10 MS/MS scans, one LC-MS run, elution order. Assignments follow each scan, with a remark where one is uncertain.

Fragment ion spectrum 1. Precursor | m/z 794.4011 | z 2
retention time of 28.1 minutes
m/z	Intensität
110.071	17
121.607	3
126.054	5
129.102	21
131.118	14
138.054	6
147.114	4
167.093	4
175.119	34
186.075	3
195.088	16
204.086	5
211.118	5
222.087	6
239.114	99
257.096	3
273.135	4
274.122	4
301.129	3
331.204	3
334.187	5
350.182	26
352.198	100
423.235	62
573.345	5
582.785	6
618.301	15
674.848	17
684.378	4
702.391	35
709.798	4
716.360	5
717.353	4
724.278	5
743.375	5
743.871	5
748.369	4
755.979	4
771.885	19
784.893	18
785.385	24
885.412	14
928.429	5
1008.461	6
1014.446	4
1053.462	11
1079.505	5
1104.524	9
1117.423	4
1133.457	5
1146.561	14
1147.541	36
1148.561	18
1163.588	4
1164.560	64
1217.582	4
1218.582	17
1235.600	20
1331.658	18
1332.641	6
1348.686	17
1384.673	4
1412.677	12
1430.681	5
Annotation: 175.119: y(1), 573.345: y(4), 1235.600: y(10), 618.301: y(10)++, 1348.686: y(11), 674.848: y(11)++, 743.375: y(12)++, 239.114: b(2), 352.198: b(3), 1014.446: b(9), 1412.677: b(12), 1217.582: y(10)-H2O, 1218.582: y(10)-NH3, 1331.658: y(11)-NH3, 334.187: b(3)-H2O, 211.118: a(2), 784.893: parent-H2O++, 785.385: parent-NH3++, 110.071: imm. H, 743.871: y(12)++ M+1
Peptide matches:
#1 THLM[Oxidation]EDVTANKRR via the M+1 peak: speculative, 35%
#2 anything else: fair, 65%

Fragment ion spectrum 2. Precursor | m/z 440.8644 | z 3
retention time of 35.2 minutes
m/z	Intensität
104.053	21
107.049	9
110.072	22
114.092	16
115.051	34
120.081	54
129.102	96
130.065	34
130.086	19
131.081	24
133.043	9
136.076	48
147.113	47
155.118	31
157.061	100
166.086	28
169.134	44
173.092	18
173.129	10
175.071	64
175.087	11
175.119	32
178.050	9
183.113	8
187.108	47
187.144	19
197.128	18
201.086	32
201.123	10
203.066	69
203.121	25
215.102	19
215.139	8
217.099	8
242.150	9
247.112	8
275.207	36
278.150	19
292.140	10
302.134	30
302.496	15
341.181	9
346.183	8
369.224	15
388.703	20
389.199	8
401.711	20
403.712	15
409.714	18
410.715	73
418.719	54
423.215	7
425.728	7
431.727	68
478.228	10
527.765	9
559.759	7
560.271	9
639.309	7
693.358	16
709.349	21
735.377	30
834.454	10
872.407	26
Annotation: 147.113: y(1), 275.207: y(2), 709.349: y(5), 872.407: y(6), 559.759: y(8)++, 203.066: b(2), 302.134: b(3), 129.102: y(1)-H2O, 130.086: y(1)-NH3, 527.765: y(8)-CH4SO++, 175.071: a(2), 104.053: imm. M, 136.076: imm. Y
Peptide matches:
#1 SDVM[Oxidation]YTDW[Dioxidation]KK: good, 85%
#2 anything else: speculative, 15%
PTMs: oxidation on M4 and dioxidation on W8; Precursor error: +0.8 ppm; Share of listed intensity explained: 30%; Order not shown by the fragments: S1-D2, T6-W8

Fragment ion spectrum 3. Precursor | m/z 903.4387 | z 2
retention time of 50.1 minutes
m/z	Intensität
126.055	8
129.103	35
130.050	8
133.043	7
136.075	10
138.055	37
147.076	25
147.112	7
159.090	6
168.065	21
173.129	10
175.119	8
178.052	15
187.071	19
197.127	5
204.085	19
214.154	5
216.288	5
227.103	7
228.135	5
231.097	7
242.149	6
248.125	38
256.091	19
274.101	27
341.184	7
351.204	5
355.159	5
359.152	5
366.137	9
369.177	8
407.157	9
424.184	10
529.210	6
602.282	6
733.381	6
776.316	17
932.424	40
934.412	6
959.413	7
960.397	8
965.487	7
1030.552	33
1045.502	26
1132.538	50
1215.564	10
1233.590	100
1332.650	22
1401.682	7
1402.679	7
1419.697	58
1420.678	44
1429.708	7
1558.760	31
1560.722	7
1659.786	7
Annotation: 147.076: y(1), 248.125: y(2), 776.316: y(7), 932.424: y(8), 1045.502: y(9), 1132.538: y(10), 1233.590: y(11), 1332.650: y(12), 1419.697: y(13), 187.071: b(2), 274.101: b(3), 1030.552: b(10), 1429.708: b(14), 1558.760: b(15), 1659.786: b(16), 130.050: y(1)-NH3, 231.097: y(2)-NH3, 359.152: y(3)-H2O, 1215.564: y(11)-H2O, 1401.682: y(13)-H2O, 1402.679: y(13)-NH3, 256.091: b(3)-H2O, 369.177: b(4)-H2O, 529.210: int(PC[Carbamidomethyl]AAE), 133.043: imm. C(cam)
Peptide matches:
#1 GQ[Deamidated]SISVTSIRPC[Carbamidomethyl]AAETQ: firm, 98%
PTMs: deamidation on Q2 and carbamidomethylation on C12; Precursor error: +0.2 ppm; Share of listed intensity explained: 63%; Order not shown by the fragments: G1-Q2, P11-A14

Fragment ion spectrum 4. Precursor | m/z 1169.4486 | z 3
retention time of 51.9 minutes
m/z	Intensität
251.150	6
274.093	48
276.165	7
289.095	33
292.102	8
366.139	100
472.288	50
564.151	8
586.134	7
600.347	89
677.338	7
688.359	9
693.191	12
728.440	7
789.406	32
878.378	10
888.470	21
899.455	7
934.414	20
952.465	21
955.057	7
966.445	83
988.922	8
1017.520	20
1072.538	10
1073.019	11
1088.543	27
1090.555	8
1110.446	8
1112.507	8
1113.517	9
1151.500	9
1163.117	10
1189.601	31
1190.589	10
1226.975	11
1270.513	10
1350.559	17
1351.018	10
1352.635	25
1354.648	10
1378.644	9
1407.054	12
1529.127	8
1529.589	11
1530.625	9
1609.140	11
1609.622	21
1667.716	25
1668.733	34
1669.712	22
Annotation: 276.165: y(2), 600.347: y(5), 728.440: y(6), 888.470: y(7), 1017.520: y(8), 1088.543: y(9), 1189.601: y(10), 1351.018: y(21)++, 1529.589: y(24)++, 1609.622: y(25)++, 289.095: b(2), 564.151: b(4), 693.191: b(5)
Peptide matches:
#1 C[Carbamidomethyl]QC[Carbamidomethyl]DELC[Carbamidomethyl]SYYQSC[Carbamidomethyl]C[Carbamidomethyl]TDYTAEC[Carbamidomethyl]KPQVTR with an aluminium ion in place of three protons (+23.958 Da) (unlocalised): tentative, 40%
#2 anything else: tentative, 60%

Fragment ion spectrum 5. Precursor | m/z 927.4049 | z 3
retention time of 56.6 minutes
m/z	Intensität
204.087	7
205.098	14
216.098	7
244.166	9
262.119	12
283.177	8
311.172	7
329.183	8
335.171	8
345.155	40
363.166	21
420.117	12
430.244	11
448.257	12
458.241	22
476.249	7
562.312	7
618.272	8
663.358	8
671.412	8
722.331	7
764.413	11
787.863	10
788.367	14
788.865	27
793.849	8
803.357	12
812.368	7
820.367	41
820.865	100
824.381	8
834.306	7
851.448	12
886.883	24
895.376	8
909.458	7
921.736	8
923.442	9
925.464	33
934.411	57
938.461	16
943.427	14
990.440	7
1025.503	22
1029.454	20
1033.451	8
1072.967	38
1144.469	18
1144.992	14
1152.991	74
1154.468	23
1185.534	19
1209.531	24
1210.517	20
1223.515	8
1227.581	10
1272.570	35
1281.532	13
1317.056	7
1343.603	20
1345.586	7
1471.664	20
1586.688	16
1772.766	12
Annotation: 938.461: y(8), 1025.503: y(9), 1185.534: y(10), 1272.570: y(11), 1343.603: y(12), 1471.664: y(13), 1586.688: y(14), 793.849: y(14)++, 1772.766: y(15), 886.883: y(15)++, 943.427: y(16)++, 1029.454: y(18)++, 1072.967: y(19)++, 1152.991: y(20)++, 1209.531: y(21)++, 1317.056: y(24)++, 205.098: b(2), 262.119: b(3), 363.166: b(4), 476.249: b(5), 895.376: b(9), 934.411: y(16)-H2O++, 1144.469: y(20)-NH3++, 345.155: b(4)-H2O, 458.241: b(5)-H2O, 618.272: b(6)-H2O, 990.440: b(10)-H2O, 921.736: parent-NH3+++
Peptide matches:
#1 FGGTIC[Carbamidomethyl]SGDIWDQASC[Carbamidomethyl]SSSTTC[Carbamidomethyl]VRQ: good, 90%
PTMs: carbamidomethylation on C6, carbamidomethylation on C16 and carbamidomethylation on C22; Precursor error: +10.5 ppm; Share of listed intensity explained: 53%; Order not shown by the fragments: G8-D9, S18-Q25

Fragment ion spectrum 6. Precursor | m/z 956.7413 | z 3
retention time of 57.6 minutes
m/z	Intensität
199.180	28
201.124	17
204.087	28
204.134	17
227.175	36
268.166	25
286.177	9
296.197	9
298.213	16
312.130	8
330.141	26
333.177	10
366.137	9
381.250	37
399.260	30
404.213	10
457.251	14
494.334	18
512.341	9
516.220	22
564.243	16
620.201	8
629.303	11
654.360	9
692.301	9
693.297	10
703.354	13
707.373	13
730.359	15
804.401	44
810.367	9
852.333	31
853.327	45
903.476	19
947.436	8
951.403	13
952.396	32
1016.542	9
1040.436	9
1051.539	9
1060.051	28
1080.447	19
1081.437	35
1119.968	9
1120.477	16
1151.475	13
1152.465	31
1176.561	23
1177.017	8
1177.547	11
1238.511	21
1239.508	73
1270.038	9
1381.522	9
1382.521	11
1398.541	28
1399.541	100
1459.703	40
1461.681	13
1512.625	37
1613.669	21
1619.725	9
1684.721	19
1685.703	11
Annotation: 703.354: y(6), 804.401: y(7), 903.476: y(8), 1016.542: y(9), 1176.561: y(10), 1459.703: y(13), 730.359: y(13)++, 1619.725: y(14), 810.367: y(14)++, 1040.436: y(18)++, 1120.477: y(19)++, 1177.017: y(20)++, 1270.038: y(21)++, 330.141: b(3), 516.220: b(4), 629.303: b(5), 312.130: b(3)-H2O
Peptide matches:
#1 NSQWIC[Carbamidomethyl]SN[Deamidated]EEC[Carbamidomethyl]PGEC[Carbamidomethyl]LVTGQSHFK: fair, 80%
#2 anything else: speculative, 20%

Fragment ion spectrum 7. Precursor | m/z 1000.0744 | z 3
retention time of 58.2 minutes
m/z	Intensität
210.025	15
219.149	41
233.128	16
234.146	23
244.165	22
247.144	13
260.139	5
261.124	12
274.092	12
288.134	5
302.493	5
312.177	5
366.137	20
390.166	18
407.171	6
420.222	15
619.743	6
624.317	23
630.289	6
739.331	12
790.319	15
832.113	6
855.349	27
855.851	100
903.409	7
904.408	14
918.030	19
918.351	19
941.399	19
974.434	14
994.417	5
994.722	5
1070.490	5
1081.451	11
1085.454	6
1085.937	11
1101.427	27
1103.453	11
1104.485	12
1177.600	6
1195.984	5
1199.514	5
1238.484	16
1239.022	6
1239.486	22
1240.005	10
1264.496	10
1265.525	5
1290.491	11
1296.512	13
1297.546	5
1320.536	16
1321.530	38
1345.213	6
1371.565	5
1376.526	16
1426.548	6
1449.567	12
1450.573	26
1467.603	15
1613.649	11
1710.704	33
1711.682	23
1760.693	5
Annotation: -
Peptide matches: not identified

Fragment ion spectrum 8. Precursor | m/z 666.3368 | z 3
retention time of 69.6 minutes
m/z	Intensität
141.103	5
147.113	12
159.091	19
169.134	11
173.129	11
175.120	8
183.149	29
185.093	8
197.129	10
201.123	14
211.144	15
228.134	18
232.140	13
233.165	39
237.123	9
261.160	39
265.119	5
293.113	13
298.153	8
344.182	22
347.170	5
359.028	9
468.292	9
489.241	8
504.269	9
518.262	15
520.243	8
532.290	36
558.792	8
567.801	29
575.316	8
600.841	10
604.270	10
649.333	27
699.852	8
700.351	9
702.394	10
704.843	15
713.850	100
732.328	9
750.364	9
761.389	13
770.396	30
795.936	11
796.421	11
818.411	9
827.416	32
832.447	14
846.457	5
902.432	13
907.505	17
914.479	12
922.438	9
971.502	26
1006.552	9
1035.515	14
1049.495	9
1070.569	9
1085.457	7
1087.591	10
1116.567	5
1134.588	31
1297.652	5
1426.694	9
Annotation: 344.182: y(3), 700.351: y(6), 922.438: b(8), 1035.515: b(9), 518.262: b(9)++, 1134.588: b(10), 567.801: b(10)++, 1297.652: b(11), 649.333: b(11)++, 1426.694: b(12), 713.850: b(12)++, 770.396: b(13)++, 827.416: b(14)++, 1116.567: b(10)-H2O, 558.792: b(10)-H2O++, 704.843: b(12)-H2O++, 761.389: b(13)-H2O++, 818.411: b(14)-H2O++, 520.243: int(YELN)
Peptide matches:
#1 EGAIHREELVYELNPLD: good, 90%
PTMs: none; Precursor error: -0.8 ppm; Share of listed intensity explained: 40%; Order not shown by the fragments: E1-E8, P15-D17

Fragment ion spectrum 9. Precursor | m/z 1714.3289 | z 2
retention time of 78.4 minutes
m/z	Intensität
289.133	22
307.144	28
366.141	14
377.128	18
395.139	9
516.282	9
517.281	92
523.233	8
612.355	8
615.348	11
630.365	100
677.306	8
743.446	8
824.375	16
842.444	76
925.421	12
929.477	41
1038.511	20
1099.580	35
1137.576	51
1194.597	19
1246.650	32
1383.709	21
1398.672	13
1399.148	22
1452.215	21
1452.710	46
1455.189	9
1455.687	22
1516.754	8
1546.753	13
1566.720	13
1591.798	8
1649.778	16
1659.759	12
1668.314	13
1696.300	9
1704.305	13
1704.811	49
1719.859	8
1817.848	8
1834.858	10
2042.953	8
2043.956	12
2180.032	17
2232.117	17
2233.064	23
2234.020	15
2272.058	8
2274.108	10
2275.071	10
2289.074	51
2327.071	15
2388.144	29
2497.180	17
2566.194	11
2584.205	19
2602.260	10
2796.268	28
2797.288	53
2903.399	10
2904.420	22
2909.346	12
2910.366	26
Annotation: 307.144: y(2), 517.281: y(4), 630.365: y(5), 842.444: y(7), 929.477: y(8), 1099.580: y(10), 1246.650: y(11), 1383.709: y(12), 1834.858: y(15), 2289.074: y(20), 2388.144: y(21), 2602.260: y(23), 2903.399: y(26), 1452.215: y(26)++, 395.139: b(3), 523.233: b(4), 677.306: b(6), 824.375: b(7), 925.421: b(8), 1038.511: b(9), 1137.576: b(10), 1194.597: b(11), 1591.798: b(15), 1719.859: b(16), 2042.953: b(18), 2327.071: b(20), 2497.180: b(22), 2584.205: b(23), 2796.268: b(25), 1455.189: b(26)++, 289.133: y(2)-H2O, 1817.848: y(15)-NH3, 2272.058: y(20)-NH3, 377.128: b(3)-H2O, 2566.194: b(23)-H2O, 1704.811: parent-NH3++, 516.282: int(PGFTI), 615.348: int(PGFTIV), 1452.710: y(26)++ M+1, 1455.687: b(26)++ M+1, 2043.956: b(18) M+1, 2797.288: b(25) M+1, 2904.420: y(26) M+1
Peptide matches:
#1 FSC[Carbamidomethyl]KPGFTIVGPNSVQC[Carbamidomethyl]YHFGLSPDLPIC[Carbamidomethyl]K via the M+2 peak: firm, 99%
PTMs: carbamidomethylation on C3, carbamidomethylation on C17 and carbamidomethylation on C29; Share of listed intensity explained: 79%; Order not shown by the fragments: F1-C3, P5-G6, P12-V15, C17-Y18, G21-L22, P24-D25, P27-I28, C29-K30

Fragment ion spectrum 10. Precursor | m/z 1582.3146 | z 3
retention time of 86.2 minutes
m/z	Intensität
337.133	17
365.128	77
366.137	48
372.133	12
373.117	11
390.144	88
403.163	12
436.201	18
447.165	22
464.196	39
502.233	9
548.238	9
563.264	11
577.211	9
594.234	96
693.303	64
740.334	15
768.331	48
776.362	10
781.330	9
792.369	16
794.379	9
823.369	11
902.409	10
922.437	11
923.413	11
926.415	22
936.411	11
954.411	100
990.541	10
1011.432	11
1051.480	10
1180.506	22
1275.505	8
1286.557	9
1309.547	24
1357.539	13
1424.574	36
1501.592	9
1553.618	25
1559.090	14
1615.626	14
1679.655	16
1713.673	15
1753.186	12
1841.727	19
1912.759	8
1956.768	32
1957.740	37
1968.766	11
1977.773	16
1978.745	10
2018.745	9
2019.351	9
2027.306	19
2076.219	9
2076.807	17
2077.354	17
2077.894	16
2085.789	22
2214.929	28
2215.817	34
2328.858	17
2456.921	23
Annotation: 390.144: y(3), 447.165: y(4), 594.234: y(5), 693.303: y(6), 792.369: y(7), 923.413: y(8), 403.163: b(3), 502.233: b(4), 768.331: b(6), 954.411: b(7), 1180.506: b(9), 1309.547: b(10), 1424.574: b(11), 1553.618: b(12), 1841.727: b(14), 2085.789: b(16), 2328.858: b(18), 2456.921: b(19), 1357.539: b(21)++, 1501.592: b(23)++, 1559.090: b(24)++, 1615.626: b(25)++, 1679.655: b(27)++, 1753.186: b(28)++, 372.133: y(3)-H2O, 373.117: y(3)-NH3, 577.211: y(5)-NH3, 936.411: b(7)-H2O, 1968.766: b(32)-NH3++, 740.334: a(6), 926.415: a(7), 365.128: int(FGC[Carbamidomethyl]), 464.196: int(VFGC[Carbamidomethyl])
Peptide matches:
#1 DTWVEHWPEEDEC[Carbamidomethyl]QDEENQKQ[Deamidated]C[Carbamidomethyl]QDLGAFTESMVVFGC[Carbamidomethyl]PN: tentative, 40%
#2 DTWVEHWPEEDEC[Carbamidomethyl]QDEENQKQC[Carbamidomethyl]Q[Deamidated]DLGAFTESMVVFGC[Carbamidomethyl]PN: speculative, 35%
#3 DTWVEHWPEEDEC[Carbamidomethyl]QDEENQ[Deamidated]KQC[Carbamidomethyl]QDLGAFTESMVVFGC[Carbamidomethyl]PN: speculative, 10%
#4 anything else: speculative, 15%
The fragments leave the site open.

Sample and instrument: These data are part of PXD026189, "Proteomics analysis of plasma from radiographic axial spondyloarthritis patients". Sample from Homo sapiens. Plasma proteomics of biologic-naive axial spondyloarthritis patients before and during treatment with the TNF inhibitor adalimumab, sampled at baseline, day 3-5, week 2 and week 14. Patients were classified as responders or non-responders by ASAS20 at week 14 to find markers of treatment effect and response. Recorded for this sample: material: depleted plasma; treatment: adalimumab; clinical group: axial spondyloarthritis, non-responder. Protein cleavage by trypsin. The instrument was Q Exactive HF.